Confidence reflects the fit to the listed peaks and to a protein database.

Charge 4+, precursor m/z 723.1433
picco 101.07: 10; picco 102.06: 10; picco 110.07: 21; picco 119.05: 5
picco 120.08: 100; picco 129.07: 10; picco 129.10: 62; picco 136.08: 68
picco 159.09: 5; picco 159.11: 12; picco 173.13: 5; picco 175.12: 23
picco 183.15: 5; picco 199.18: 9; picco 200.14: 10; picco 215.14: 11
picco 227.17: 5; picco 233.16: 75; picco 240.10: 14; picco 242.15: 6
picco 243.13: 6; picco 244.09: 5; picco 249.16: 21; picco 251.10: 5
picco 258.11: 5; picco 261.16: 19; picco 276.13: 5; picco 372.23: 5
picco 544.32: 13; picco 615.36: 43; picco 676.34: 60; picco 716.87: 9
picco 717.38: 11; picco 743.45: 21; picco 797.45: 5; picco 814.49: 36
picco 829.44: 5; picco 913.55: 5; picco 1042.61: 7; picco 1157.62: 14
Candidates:
#1 FIEQEKAKLEQLFQDEVAKAQQLR: fairly high
PTMs: none
Elemental formula: C129H209N35O40
Monoisotopic mass: 2888.5396 Da
Bonds covered: 10 of 23
Protein: Plectin (PLEC, Q15149)
Location: 2645-2668
Measured neutral mass: 2888.544 Da
Stretches of unproven order: F1-I2, E3-L12, F13-Q14, Q21-L23
Labelled peaks:
* 101.07 = Imm-Q
* 102.06 = Imm-E
* 120.08 = Imm-F
* 175.12 = y1
* 200.14 = internal-KA
* 215.14 = internal-IE-CO
* 233.16 = a2
* 240.10 = internal-EQ-H2O
* 242.15 = internal-QL
* 243.13 = internal-IE
* 244.09 = internal-QD
* 258.11 = internal-EQ
* 261.16 = b2
* 276.13 = internal-FQ
* 372.23 = y6++
* 544.32 = y4
* 615.36 = y5
* 716.87 = y12++
* 717.38 = y12++ M+1
* 743.45 = y6
* 797.45 = y7-NH3
* 814.49 = y7
* 913.55 = y8
* 1042.61 = y9
* 1157.62 = y10

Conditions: Source species: Homo sapiens. The sample: material: fibroblast cells; treatment: interleukin 1-beta; extract: nuclear protein fraction; method: data-dependent LC-MS/MS, Q Exactive, label-free. The protein sample was treated with trypsin for digestion. MS/MS fragmentation: HCD.